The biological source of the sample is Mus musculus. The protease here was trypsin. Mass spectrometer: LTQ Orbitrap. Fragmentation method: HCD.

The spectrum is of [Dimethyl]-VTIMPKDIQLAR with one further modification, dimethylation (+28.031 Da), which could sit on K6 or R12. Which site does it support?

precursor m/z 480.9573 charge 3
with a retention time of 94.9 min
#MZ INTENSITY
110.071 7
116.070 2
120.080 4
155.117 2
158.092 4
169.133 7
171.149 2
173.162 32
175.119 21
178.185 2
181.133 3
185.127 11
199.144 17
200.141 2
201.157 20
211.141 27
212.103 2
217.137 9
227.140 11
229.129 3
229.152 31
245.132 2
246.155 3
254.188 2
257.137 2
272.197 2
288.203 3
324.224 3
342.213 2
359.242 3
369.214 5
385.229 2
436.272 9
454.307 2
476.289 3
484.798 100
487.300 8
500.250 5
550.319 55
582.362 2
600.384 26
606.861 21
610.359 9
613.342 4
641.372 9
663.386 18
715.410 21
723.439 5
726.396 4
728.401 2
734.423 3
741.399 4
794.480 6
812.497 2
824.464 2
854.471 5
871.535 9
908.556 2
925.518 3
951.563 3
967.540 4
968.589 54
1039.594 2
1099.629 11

The site is K6: [Dimethyl]-VTIMPK[Dimethyl]DIQLAR. The modification must be on K6, not on R12, to fit y1 at 175.119, y5 at 600.384 and y6 at 715.410.

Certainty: 0.90
Identified fragments: 158.092 is y1-NH3; 175.119 is y1; 185.127 is LA internal; 201.157 is a2; 211.141 is b2-H2O; 217.137 is IM-CO internal; 229.129 is y2-NH3; 229.152 is b2; 245.132 is IM internal; 246.155 is y2; 254.188 is PK[Dimethyl] internal; 342.213 is y3-NH3; 359.242 is y3; 369.214 is PK[Dimethyl]D internal; 385.229 is MPK[Dimethyl] internal; 436.272 is y7 2+; 476.289 is y8-NH3 2+; 484.798 is y8 2+; 487.300 is y4; 550.319 is y9 2+; 600.384 is y5; 606.861 is y10 2+; 610.359 is PK[Dimethyl]DIQ internal; 715.410 is y6; 723.439 is PK[Dimethyl]DIQL internal; 824.464 is b7-NH3; 871.535 is y7; 951.563 is y8-NH3; 968.589 is y8; 1099.629 is y9